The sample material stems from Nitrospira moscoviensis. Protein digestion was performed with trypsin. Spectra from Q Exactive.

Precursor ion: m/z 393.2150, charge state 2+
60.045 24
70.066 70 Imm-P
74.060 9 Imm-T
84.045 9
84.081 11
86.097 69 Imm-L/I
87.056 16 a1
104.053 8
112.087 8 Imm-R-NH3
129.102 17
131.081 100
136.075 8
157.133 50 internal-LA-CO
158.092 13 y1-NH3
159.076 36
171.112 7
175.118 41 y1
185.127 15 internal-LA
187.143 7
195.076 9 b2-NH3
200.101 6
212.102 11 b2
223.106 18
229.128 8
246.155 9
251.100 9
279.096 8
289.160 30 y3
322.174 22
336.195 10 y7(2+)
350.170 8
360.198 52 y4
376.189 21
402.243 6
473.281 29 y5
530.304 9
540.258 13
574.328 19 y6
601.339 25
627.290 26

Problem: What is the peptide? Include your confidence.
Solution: NPTLAGGR (confident)